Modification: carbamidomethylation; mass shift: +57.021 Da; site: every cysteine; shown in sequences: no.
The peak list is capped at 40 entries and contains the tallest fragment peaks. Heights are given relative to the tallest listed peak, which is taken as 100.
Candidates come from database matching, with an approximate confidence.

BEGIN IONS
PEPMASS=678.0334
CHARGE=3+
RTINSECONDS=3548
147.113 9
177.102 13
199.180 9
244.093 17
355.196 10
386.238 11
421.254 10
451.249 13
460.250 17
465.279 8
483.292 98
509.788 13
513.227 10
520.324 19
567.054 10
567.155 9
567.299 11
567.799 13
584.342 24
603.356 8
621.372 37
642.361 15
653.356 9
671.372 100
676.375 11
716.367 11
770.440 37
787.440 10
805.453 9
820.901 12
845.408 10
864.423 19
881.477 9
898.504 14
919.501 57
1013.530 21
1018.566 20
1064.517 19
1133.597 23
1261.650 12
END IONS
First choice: LGLHVTPSNVDQVSTPPAAK via the M+1 peak
Confidence: 90%
Chemical formula: C89H147N25O29
Intensity explained: 80%
From protein: Bromodomain adjacent to zinc finger domain protein 1A (BAZ1A, Q9NRL2)
Organism: Homo sapiens
Neutral mass: 2031.078 Da (M+1 peak)
Order not shown by the fragments: L1-H4, P7-S8, P17-A19
Explained peaks: y1 (147.113) | y4 (386.238) | y5 (483.292) | y6 (584.342) | y7 (671.372) | y8 (770.440) | y9 (898.504) | y10 (1013.530) | b4 (421.254) | b5 (520.324) | b6 (621.372) | b8 (805.453) | b9 (919.501) | b9 2+ (460.250) | b10 (1018.566) | b10 2+ (509.788) | b11 (1133.597) | b11 2+ (567.299) | b12 (1261.650) | y7-H2O (653.356) | y9-NH3 (881.477) | b6-H2O (603.356) | b8-H2O (787.440) | b9-H2O 2+ (451.249) | internal DQ (244.093) | internal PSNVD (513.227) | b11 2+ 13C (567.799)

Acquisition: The specimen is from Homo sapiens. The proteins underwent trypsin digestion. Which fragmentation method? HCD.